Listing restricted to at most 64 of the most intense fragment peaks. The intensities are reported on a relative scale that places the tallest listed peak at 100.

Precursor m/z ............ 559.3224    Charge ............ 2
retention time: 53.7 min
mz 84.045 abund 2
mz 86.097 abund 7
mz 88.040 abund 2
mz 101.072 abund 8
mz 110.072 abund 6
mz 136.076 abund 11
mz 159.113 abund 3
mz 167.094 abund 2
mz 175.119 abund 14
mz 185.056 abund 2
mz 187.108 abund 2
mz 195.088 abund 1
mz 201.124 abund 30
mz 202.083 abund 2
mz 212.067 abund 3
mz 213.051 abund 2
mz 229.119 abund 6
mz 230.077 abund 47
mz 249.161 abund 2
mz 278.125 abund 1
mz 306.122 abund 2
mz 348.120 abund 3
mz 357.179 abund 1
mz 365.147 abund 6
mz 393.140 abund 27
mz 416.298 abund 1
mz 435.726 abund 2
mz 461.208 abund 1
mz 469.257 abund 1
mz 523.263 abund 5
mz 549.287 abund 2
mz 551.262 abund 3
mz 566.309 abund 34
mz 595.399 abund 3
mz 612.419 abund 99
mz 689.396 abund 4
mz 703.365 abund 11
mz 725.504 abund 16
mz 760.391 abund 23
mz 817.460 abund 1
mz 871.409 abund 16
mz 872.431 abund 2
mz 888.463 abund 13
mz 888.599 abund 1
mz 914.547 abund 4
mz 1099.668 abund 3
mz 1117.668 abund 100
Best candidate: DNYIPVIKR [0.99]
Bonds covered: 5 of 8 | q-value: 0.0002 | Taxon: Homo sapiens | Order not shown by the fragments: D1-N2, P5-V6, I7-K8
Assignments: y1 = 175.119, y3 = 416.298, y5 = 612.419, y6 = 725.504, b2 = 230.077, b3 = 393.140, y5-NH3 = 595.399, b2-H2O = 212.067, b2-NH3 = 213.051, a1 = 88.040, a2 = 202.083, a3 = 365.147, Imm-L/I = 86.097, Imm-Y = 136.076
Probable co-eluting peptide: DIQGHPFFR (2+), giving b2 = 229.119, b3 = 357.179, y3 = 469.257, y4 = 566.309, y5 = 703.365, y6 = 760.391

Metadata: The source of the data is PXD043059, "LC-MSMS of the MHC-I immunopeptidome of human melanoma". Sample source (organism): Homo sapiens. Recorded for this sample: extract: MHC class I immunoprecipitated peptides. Protease treatment was omitted before the peptides were measured. Spectrometer: orbitrap.